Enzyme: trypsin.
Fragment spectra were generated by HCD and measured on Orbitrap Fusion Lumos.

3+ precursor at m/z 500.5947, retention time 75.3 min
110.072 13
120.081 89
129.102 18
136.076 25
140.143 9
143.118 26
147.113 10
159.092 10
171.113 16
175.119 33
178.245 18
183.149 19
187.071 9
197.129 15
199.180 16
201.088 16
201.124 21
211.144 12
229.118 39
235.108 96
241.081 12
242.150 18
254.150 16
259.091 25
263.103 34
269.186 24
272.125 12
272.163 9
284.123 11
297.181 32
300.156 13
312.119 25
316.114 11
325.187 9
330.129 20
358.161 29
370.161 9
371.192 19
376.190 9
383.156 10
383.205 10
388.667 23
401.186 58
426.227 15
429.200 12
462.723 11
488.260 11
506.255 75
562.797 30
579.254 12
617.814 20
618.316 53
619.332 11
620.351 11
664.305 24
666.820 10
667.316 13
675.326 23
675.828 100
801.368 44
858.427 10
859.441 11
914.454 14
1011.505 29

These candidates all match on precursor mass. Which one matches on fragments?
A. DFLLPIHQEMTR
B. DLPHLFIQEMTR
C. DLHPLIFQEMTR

DFLLPIHQEMTR, listed as A.

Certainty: 99%
Fragment annotation: 235.108 a2, 120.081 imm(F), 506.255 y8^2, 401.186 y6^2, 801.368 y6, 263.103 b2, 175.119 y1, 562.797 y9^2, 1011.505 y8, 664.305 y5, 914.454 y7, 110.072 imm(H), 376.190 b3